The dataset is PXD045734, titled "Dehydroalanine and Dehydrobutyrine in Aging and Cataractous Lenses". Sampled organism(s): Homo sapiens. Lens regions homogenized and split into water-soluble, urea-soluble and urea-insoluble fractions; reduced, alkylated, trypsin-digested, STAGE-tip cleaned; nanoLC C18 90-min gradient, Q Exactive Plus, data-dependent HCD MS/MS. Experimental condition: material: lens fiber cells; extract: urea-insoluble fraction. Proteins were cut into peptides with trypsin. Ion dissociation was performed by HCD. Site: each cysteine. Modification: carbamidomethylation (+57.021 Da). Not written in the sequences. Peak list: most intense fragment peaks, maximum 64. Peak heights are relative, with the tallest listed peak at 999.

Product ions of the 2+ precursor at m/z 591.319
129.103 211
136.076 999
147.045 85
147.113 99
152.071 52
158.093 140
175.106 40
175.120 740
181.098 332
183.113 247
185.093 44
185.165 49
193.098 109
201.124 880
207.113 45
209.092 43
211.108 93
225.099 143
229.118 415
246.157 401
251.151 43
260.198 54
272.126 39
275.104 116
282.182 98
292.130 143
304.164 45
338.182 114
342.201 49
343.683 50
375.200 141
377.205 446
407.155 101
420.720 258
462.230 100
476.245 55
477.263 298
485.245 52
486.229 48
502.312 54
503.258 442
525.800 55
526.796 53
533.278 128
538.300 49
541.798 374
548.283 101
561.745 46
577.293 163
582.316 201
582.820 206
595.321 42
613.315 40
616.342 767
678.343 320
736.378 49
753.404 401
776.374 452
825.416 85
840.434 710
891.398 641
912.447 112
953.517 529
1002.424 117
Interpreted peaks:
| m/z | ion |
|---|---|
| 175.120 | y1 |
| 304.164 | y2 |
| 375.200 | y3 |
| 503.258 | y4 |
| 616.342 | y5 |
| 753.404 | y6 |
| 377.205 | y6++ |
| 840.434 | y7 |
| 420.720 | y7++ |
| 953.517 | y8 |
| 477.263 | y8++ |
| 526.796 | y9++ |
| 229.118 | b2 |
| 342.201 | b3 |
| 158.093 | y1-NH3 |
| 485.245 | y4-H2O |
| 486.229 | y4-NH3 |
| 736.378 | y6-NH3 |
| 211.108 | b2-H2O |
| 548.283 | b5-H2O |
| 201.124 | a2 |
| 582.316 | p-H2O++ |
| 225.099 | internal-SH |
| 251.151 | internal-HL |
| 338.182 | internal-LSH |
| 582.820 | p-H2O++ 13C |
Candidate: EVLSHLQAQ[+0.9840]R
Chance of being right: 98%
Modifications: deamidation on Q9
Formula: C50H84N16O17
Calculated monoisotopic mass: 1180.6200 Da
Taxon: Homo sapiens
Measured neutral mass: 1180.623 Da
Order not shown by the fragments: none